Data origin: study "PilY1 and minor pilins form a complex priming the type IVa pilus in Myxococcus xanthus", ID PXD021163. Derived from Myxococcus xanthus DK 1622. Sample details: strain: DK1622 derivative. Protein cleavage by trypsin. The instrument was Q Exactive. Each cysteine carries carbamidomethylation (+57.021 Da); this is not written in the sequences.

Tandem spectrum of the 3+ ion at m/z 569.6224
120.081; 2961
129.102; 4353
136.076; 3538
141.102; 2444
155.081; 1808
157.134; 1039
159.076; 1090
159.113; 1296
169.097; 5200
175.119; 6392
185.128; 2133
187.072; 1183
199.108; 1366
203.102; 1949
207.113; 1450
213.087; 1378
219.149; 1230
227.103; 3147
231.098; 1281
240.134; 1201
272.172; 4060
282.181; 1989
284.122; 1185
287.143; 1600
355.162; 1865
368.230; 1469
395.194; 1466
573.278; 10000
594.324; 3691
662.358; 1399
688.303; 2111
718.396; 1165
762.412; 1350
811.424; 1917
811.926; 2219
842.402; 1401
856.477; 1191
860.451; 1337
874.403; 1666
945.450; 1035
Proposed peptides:
1. KAPAPEPAASVDPWDR (confidence 0.90)
Modifications: none
Theoretical neutral mass: 1705.8424 Da
Error: +1.7 ppm
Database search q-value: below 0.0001
Neutral mass: 1705.845 Da
Order not fixed by the main ion series: K1-A4, P5-E6, P7-A8, S10-V11, P13-D15
Ions assigned:
573.28,y4
175.12,y1
594.32,b6
688.30,y5
874.40,y7
287.14,y4(2+)
368.23,b4
395.19,int(PAPE)
762.41,b8
240.13,int(APA)
945.45,y8